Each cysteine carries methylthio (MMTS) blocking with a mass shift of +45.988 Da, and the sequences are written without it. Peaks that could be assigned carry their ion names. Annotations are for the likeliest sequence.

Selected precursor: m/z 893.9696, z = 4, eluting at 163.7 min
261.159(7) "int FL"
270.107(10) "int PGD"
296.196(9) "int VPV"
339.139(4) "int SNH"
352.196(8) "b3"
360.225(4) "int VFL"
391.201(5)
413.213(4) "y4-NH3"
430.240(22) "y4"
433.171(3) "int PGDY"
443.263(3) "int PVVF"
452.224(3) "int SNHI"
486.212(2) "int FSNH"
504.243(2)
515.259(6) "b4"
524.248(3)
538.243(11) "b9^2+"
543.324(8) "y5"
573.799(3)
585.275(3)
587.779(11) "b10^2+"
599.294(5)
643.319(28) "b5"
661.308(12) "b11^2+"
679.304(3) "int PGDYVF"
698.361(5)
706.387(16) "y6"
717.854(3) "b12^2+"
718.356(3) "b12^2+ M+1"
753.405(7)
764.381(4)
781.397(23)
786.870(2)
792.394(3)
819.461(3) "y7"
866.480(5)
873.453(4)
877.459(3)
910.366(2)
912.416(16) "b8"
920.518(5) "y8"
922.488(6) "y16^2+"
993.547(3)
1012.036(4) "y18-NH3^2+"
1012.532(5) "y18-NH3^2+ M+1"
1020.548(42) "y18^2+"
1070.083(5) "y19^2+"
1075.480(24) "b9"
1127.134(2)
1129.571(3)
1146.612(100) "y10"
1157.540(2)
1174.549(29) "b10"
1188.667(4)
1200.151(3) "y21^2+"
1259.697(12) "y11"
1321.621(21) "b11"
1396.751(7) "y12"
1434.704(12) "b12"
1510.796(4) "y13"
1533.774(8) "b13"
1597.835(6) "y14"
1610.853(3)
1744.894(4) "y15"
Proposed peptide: THLYQPGDYVFLVPVVFSNHIPETIYLPSAR
How sure: 99%
Modified residues: none; Precursor error: -0.3 ppm; Cleavages seen: 21 of 30; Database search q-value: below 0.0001; Protein: Protein ECM21 (ECM21, P38167); Protein positions: 438-468; Protein's organism: Saccharomyces cerevisiae

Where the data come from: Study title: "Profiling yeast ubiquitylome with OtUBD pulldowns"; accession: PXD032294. The sample was obtained from Saccharomyces cerevisiae. Peptides were produced with trypsin as the protease. Mass spectrometer: Q Exactive.